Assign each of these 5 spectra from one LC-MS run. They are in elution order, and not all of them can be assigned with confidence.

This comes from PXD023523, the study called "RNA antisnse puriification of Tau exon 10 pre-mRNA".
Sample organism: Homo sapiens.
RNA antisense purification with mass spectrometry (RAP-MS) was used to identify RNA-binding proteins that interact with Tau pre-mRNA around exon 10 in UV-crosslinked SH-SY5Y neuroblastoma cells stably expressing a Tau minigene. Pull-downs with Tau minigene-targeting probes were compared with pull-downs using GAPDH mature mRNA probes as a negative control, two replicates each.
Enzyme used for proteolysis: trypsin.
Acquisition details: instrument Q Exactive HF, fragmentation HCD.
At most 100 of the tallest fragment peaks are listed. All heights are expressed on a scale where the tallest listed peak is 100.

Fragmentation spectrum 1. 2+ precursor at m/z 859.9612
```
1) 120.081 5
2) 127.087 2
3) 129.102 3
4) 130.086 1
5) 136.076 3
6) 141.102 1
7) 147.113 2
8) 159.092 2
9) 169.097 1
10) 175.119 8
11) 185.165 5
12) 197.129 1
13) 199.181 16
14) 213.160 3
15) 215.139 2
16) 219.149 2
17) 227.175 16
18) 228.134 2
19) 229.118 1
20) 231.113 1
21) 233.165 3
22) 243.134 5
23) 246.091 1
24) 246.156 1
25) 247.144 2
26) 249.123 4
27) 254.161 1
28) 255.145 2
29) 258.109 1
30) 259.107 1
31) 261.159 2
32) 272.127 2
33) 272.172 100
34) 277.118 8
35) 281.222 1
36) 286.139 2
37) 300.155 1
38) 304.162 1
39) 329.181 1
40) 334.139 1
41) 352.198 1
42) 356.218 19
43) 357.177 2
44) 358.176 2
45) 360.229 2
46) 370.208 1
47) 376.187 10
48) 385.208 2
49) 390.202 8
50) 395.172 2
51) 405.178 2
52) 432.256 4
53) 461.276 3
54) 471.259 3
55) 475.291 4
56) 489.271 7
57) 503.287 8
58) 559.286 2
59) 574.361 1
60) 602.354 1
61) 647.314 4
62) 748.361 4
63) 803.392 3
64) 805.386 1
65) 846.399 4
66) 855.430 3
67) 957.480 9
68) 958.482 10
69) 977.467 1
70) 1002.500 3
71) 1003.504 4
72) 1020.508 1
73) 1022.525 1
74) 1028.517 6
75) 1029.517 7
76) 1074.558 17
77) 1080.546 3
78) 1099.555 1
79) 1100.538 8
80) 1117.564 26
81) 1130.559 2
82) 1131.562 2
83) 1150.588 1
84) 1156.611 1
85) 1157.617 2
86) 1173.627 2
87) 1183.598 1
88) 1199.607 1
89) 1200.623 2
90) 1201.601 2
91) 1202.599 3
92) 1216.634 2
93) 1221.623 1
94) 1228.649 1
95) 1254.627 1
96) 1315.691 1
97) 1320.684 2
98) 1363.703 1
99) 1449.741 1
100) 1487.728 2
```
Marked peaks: y1 +R = 175.119 | y2 +P = 272.172 | y5 +PYD = 647.314 | y6 +T = 748.361 | y8 +TK(+43.01) = 1020.508 | y9 +P = 1117.564 | y9++ = 559.286 | y10 +V = 1216.634 | y11 +F = 1363.703 | b2 +II = 227.175 | b3 +E = 356.218 | b4 +F = 503.287 | b5 +V = 602.354 | y2-H2O = 254.161 | y2-NH3 = 255.145 | y8-H2O = 1002.500 | y9-H2O = 1099.555 | y9-NH3 = 1100.538 | y10-NH3 = 1199.607 | b11-NH3 = 1315.691 | a2 = 199.181 | a4 = 475.291 | a5 = 574.361 | internal VP = 197.129 | internal IE-CO = 215.139 | internal FV-CO = 219.149 | internal IE = 243.134 | internal FV = 247.144 | internal EF-CO = 249.123 | internal EF-H2O = 259.107 | internal EF = 277.118 | internal PTK(+43.01)-H2O = 352.198 | internal EFV-H2O = 358.176 | internal PTK(+43.01) = 370.208 | internal EFV = 376.187 | internal IEF = 390.202 | internal PTK(+43.01)T = 471.259 | internal IEFV = 489.271 | imm. F = 120.081 | imm. Y = 136.076 | y8-H2O 13C = 1003.504
Proposed sequence: IIEFVPTK(+43.01)TPYDPR (confidence 90%)
Modifications: carbamylation on K8
Chemical formula: C80H123N19O23
Precursor error: +2.3 ppm
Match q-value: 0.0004
From protein: Acetyl-CoA carboxylase 1 (ACACA, Q13085)
Order not fixed by the main ion series: T7-K8, P10-D12

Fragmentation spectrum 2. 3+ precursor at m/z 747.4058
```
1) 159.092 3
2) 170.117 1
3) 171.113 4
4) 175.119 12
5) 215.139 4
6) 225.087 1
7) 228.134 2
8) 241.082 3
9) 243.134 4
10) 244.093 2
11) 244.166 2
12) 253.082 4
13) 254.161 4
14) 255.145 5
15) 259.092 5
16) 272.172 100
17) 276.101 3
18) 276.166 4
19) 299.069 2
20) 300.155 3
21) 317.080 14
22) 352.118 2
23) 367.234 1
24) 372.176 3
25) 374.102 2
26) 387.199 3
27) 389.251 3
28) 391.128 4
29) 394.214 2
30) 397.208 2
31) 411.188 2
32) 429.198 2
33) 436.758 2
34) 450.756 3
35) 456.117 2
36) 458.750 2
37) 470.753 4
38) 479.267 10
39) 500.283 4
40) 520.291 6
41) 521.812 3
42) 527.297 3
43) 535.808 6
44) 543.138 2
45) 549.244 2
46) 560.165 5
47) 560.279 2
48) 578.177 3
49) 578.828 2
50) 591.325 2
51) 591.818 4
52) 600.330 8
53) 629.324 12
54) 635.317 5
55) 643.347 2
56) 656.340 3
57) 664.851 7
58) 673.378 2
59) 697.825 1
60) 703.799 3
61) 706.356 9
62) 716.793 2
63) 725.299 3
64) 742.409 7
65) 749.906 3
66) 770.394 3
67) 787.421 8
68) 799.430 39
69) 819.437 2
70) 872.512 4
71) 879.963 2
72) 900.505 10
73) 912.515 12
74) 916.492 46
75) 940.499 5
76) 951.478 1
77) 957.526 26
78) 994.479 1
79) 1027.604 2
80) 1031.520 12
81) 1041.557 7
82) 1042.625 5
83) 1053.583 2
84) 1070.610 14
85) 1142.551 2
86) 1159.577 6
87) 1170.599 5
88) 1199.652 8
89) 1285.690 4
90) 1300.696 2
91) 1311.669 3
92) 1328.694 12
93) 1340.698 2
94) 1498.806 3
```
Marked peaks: y1 +R = 175.119 | y2 +P = 272.172 | y3 +D = 387.199 | y4 +L = 500.283 | y5 +E = 629.324 | y6 +I = 742.409 | y7 +G = 799.430 | y8 +L = 912.515 | y9 +E = 1041.557 | y10 +E = 1170.599 | y12 +GL = 1340.698 | b2 +RP = 254.161 | b5 +FTK(+43.01) = 673.378 | b6 +N = 787.421 | b6++ = 394.214 | b7 +L = 900.505 | b7++ = 450.756 | b8 +G = 957.526 | b8++ = 479.267 | b9 +L = 1070.610 | b9++ = 535.808 | b10 +E = 1199.652 | b10++ = 600.330 | b11 +E = 1328.694 | b11++ = 664.851 | b13 +LG = 1498.806 | b13++ = 749.906 | y2-NH3 = 255.145 | b6-NH3 = 770.394 | b8-NH3 = 940.499 | b8-NH3++ = 470.753 | b9-NH3 = 1053.583 | b9-NH3++ = 527.297 | b10-H2O++ = 591.325 | b10-NH3++ = 591.818 | b11-NH3 = 1311.669 | a7 = 872.512 | a11 = 1300.696 | internal LG = 171.113 | internal LE-CO = 215.139 | internal NL = 228.134 | internal EE-H2O = 241.082 | internal LE = 243.134 | internal EE = 259.092 | internal GLE = 300.155 | internal LEE = 372.176 | internal GLEE = 429.198
Proposed sequence: RPFTK(+43.01)NLGLEELGIELDPR (confidence 75%); else (+43.01)-RPFTKNLGLEELGIELDPR (confidence 10%); else other (confidence 15%)
From protein: Dihydrolipoyl dehydrogenase, mitochondrial (DLD, P09622)

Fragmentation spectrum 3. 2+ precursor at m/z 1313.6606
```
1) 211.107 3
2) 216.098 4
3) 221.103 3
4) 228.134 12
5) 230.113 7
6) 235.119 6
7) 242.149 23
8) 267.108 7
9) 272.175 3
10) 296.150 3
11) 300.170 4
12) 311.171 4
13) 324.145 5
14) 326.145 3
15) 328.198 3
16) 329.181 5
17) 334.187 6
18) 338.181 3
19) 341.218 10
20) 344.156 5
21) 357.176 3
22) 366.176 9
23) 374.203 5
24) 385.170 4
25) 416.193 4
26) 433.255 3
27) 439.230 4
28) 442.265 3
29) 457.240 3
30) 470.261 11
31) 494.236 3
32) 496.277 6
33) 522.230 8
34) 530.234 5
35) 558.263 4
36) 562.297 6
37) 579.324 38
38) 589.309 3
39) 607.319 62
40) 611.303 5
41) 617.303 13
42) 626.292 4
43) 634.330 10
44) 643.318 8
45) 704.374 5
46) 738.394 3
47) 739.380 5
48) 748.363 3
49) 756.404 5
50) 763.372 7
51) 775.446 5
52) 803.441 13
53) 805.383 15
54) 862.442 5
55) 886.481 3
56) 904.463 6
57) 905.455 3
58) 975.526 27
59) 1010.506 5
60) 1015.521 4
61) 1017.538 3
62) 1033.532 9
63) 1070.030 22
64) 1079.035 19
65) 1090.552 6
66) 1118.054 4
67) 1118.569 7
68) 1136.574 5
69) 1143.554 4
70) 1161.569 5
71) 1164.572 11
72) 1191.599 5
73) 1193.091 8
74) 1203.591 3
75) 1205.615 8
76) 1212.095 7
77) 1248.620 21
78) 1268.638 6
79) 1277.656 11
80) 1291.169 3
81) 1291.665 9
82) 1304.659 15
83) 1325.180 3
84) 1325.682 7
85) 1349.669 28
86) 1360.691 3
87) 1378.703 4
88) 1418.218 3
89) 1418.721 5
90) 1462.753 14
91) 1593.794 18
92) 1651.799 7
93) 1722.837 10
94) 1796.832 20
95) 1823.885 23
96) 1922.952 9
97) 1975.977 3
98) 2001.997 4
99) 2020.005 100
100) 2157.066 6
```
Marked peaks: y4 = 634.330 | y5 +E = 763.372 | y6 +V = 862.442 | y7 +L = 975.526 | y8 +D = 1090.552 | y9 +T = 1191.599 | y10 +G = 1248.620 | y11 +T = 1349.669 | y12 +I = 1462.753 | y13 +M = 1593.794 | y14 +E = 1722.837 | y15 +T = 1823.885 | y16 +V = 1922.952 | y17 +P = 2020.005 | y17++ = 1010.506 | y18 +H = 2157.066 | y18++ = 1079.035 | y19++ +E = 1143.554 | y20++ +V = 1193.091 | b2 +LQ = 242.149 | b3 +V = 341.218 | b4 +E = 470.261 | b5 +H = 607.319 | b6 +P = 704.374 | b7 +V = 803.441 | b9 +TE = 1033.532 | b10 +M = 1164.572 | b11 +I = 1277.656 | b12 +T = 1378.703 | b15 +GTD = 1651.799 | y4-NH3 = 617.303 | y17-H2O = 2001.997 | y18-H2O++ = 1070.030 | b5-H2O = 589.309 | b8-H2O = 886.481 | b9-H2O = 1015.521 | b12-H2O = 1360.691 | b18-NH3 = 1975.977 | a4 = 442.265 | a5 = 579.324 | a7 = 775.446 | a10 = 1136.574 | parent-H2O++ = 1304.659 | internal QV = 228.134 | internal HP = 235.119 | internal EH = 267.108 | internal HPV = 334.187 | internal QVE = 357.176 | internal VEH = 366.176 | internal QVEH = 494.236 | internal PVTEM = 558.263
Proposed sequence: LQVEHPVTEMITGTDLVEW(+31.99)QLR (confidence 85%); else other (confidence 15%)
Modifications: dioxidation on W19
Chemical formula: C115H184N30O38S
Precursor error: -1.6 ppm
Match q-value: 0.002
From protein: Methylcrotonoyl-CoA carboxylase subunit alpha, mitochondrial (MCCC1, Q96RQ3)
Order not fixed by the main ion series: L1-Q2, W19-R22

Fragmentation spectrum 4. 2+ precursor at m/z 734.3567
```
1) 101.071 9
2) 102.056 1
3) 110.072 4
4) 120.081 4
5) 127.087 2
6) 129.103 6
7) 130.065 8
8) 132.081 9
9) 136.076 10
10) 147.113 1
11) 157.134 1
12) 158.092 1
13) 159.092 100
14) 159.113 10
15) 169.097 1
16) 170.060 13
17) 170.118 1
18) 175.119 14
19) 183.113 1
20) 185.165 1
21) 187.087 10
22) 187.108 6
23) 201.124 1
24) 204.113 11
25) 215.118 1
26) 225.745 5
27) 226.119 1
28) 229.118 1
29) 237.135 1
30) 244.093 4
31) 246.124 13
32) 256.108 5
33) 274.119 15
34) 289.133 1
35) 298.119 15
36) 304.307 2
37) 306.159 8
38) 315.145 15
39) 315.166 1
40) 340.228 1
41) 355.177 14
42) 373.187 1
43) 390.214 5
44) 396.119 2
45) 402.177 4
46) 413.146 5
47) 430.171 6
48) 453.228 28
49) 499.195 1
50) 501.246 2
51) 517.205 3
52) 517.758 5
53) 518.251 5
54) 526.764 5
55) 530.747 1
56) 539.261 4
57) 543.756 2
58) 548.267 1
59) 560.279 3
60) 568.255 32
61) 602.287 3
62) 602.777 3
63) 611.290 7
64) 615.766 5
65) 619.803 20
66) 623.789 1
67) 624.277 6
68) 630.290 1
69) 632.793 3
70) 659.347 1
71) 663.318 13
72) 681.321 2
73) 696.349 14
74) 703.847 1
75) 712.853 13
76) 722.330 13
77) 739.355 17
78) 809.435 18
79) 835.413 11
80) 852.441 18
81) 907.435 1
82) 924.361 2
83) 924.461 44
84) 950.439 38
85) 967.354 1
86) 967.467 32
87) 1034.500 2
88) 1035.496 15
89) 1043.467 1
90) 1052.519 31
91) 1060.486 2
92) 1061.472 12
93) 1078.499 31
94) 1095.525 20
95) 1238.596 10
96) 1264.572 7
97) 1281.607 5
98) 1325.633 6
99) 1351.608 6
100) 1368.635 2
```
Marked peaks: y1 +R = 175.119 | y2 +M = 306.159 | y3 +F = 453.228 | y4 +D = 568.255 | y5 +K(+43.01) = 739.355 | y6 +L = 852.441 | y7 +D = 967.467 | y8 +Q = 1095.525 | y8++ = 548.267 | y9 +W = 1281.607 | y10 +S = 1368.635 | b2 +VS = 187.108 | b3 +W = 373.187 | b4 +Q = 501.246 | y1-NH3 = 158.092 | y2-NH3 = 289.133 | y5-NH3 = 722.330 | y6-NH3 = 835.413 | y7-NH3 = 950.439 | y8-NH3 = 1078.499 | y8-H2O++ = 539.261 | y9-NH3 = 1264.572 | y9-NH3++ = 632.793 | y10-NH3 = 1351.608 | b2-H2O = 169.097 | b3-H2O = 355.177 | a2 = 159.113 | internal DL-CO = 201.124 | internal DL = 229.118 | internal QD = 244.093 | internal SW-CO = 246.124 | internal SW-H2O = 256.108 | internal SW = 274.119 | internal WQ = 315.145 | internal SWQ = 402.177 | internal WQD = 430.171 | internal SWQD = 517.205 | imm. Q = 101.071 | imm. F = 120.081 | imm. W = 159.092
Proposed sequence: VSWQDLK(+43.01)DFMR (confidence 90%)
Modifications: carbamylation on K7
Chemical formula: C65H98N18O19S
Precursor error: +0.8 ppm
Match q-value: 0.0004
From protein: Serine/arginine-rich splicing factor 5 (SRSF5, Q13243)
Order not fixed by the main ion series: none

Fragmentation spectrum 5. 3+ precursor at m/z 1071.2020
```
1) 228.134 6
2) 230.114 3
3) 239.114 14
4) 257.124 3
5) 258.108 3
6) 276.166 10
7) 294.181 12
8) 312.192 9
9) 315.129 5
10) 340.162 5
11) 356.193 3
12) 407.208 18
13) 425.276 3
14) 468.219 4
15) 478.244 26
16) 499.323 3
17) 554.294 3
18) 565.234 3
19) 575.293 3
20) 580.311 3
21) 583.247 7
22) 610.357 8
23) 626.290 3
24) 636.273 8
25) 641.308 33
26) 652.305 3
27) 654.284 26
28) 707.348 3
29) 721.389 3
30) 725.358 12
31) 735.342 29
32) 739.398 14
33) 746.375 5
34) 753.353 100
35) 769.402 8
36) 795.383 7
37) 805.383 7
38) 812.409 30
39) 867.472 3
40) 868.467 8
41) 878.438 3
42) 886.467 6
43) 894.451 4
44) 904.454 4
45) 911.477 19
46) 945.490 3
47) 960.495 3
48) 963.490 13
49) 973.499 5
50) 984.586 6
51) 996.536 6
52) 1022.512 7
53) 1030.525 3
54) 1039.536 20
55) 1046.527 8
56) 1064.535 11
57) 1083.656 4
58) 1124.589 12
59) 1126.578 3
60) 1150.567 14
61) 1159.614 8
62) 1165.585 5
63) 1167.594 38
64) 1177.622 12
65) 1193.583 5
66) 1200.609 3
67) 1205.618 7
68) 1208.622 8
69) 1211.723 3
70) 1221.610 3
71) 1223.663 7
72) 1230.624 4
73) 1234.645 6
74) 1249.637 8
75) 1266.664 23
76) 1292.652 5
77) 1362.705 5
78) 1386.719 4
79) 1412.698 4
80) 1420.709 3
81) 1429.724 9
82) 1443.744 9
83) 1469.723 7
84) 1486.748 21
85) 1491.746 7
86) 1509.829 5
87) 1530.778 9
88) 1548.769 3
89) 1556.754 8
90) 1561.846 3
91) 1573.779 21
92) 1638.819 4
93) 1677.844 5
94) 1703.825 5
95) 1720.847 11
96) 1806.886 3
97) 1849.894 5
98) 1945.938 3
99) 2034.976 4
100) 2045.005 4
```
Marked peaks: y2 +TR = 276.166 | y3 +M = 407.208 | y4 +A = 478.244 | y5 +Y = 641.308 | y6 +K(+43.01) = 812.409 | y7 +V = 911.477 | y8 +Q = 1039.536 | y9 +Q = 1167.594 | y10 +V = 1266.664 | y11 +Y = 1429.724 | y12 +G = 1486.748 | y13 +S = 1573.779 | y14 +F = 1720.847 | y15 +E = 1849.894 | y17 +GQ = 2034.976 | b2 +TH = 239.114 | b3 +T = 340.162 | b4 +Q = 468.219 | b5 +D = 583.247 | b6 +A = 654.284 | b7 +V = 753.353 | b9 +PL = 963.490 | b10 +T = 1064.535 | b11 +L = 1177.622 | b12 +G = 1234.645 | b13 +Q = 1362.705 | b14 +E = 1491.746 | b14++ = 746.375 | b15 +F = 1638.819 | b18 +SGY = 1945.938 | b19 +V = 2045.005 | y6-NH3 = 795.383 | y7-NH3 = 894.451 | y8-NH3 = 1022.512 | y9-NH3 = 1150.567 | y9-H2O++ = 575.293 | y10-NH3 = 1249.637 | y11-NH3 = 1412.698 | y12-NH3 = 1469.723 | y13-NH3 = 1556.754 | y14-NH3 = 1703.825 | y21-NH3++ = 1221.610 | b5-H2O = 565.234 | b6-H2O = 636.273 | b7-H2O = 735.342 | b10-H2O = 1046.527 | b11-H2O = 1159.614 | b11-H2O++ = 580.311 | a6 = 626.290 | a7 = 725.358 | internal VQ = 228.134 | internal TQ = 230.114 | internal QQ = 257.124 | internal QE = 258.108 | internal PLT-H2O = 294.181 | internal PLT = 312.192 | internal QDA = 315.129 | internal VQQ = 356.193 | internal PLTL = 425.276 | internal PLTLGQ = 610.357
Proposed sequence: THTQDAVPLTLGQEFSGYVQQVK(+43.01)YAMTR (confidence 90%)
Modifications: carbamylation on K23
Chemical formula: C141H219N39O45S
Precursor error: +2.3 ppm
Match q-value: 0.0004
From protein: Fumarate hydratase, mitochondrial (FH, P07954)
Order not fixed by the main ion series: T1-H2, P8-L9, T27-R28